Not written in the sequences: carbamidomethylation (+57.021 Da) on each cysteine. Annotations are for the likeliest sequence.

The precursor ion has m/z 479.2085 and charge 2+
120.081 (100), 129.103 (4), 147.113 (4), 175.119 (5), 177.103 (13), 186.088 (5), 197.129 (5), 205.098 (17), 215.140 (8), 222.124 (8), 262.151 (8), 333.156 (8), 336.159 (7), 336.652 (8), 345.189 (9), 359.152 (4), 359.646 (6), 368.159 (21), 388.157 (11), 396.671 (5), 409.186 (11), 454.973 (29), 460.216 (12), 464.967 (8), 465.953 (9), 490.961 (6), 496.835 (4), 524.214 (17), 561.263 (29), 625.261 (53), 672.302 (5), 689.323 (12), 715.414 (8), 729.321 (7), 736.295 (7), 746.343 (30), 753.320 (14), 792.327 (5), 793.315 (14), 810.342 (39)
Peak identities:
120.081: immonium F
175.119: y1
177.103: a2
186.088: internal GQ
205.098: b2
262.151: y2
333.156: b3
345.189: y3-CH4SO
368.159: y6-H2O²⁺
396.671: y7-H2O²⁺
409.186: y3
460.216: y4-CH4SO
524.214: y4
561.263: y5-CH4SO
625.261: y5
689.323: y6-CH4SO
736.295: y6-NH3
746.343: y7-CH4SO
753.320: y6
792.327: y7-H2O
793.315: y7-NH3
810.342: y7
Candidates, best first:
* FGQTDM(ox)SR (99%)
Modifications: oxidation on M6
Monoisotopic mass: 956.4022 Da
Mass error: +0.3 ppm
From protein: C-reactive protein (CRP, P02741)
Neutral mass: 956.402 Da
Residues the ladder does not order: none

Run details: Sample origin: Homo sapiens. Fragmentation | HCD.